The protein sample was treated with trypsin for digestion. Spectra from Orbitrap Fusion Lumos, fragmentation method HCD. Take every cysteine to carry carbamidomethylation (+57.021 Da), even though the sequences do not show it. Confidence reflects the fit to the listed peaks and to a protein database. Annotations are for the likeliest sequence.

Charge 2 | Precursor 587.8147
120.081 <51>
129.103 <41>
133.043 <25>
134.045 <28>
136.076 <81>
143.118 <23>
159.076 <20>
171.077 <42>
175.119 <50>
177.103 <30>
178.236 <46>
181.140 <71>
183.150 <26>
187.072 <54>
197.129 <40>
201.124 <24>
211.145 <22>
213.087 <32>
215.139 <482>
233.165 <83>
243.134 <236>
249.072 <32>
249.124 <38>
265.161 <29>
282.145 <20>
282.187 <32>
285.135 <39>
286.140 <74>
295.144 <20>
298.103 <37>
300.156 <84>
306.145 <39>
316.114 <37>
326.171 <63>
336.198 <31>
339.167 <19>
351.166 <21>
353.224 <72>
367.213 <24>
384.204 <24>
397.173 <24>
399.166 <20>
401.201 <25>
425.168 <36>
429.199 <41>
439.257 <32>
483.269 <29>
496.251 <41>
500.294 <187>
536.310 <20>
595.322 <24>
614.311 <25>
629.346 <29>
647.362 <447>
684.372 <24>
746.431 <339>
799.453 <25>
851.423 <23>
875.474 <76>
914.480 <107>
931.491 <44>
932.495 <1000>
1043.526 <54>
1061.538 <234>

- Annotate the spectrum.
  181.140 (y1 +R[Label:13C(6)]); 282.187 (y2 +T); 353.224 (y3 +A); 500.294 (y4 +F); 647.362 (y5 +F); 746.431 (y6 +V); 875.474 (y7 +E); 932.495 (y8 +G); 1061.538 (y9 +E); 243.134 (b2 +LE); 300.156 (b3 +G); 429.199 (b4 +E); 265.161 (y2-NH3); 336.198 (y3-NH3); 483.269 (y4-NH3); 629.346 (y5-H2O); 914.480 (y8-H2O); 1043.526 (y9-H2O); 282.145 (b3-H2O); 215.139 (a2); 401.201 (a4); 159.076 (internal-EG-CO); 187.072 (internal-EG); 286.140 (internal-GEV); 295.144 (internal-FF); 298.103 (internal-EGE-H2O); 316.114 (internal-EGE); 120.081 (imm F)

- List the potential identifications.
  LEGEVFFATR[Label:13C(6)]
Confidence: almost certain, 99%

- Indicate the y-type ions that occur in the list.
  y1, y2, y3, y4, y5, y6, y7, y8 and y9.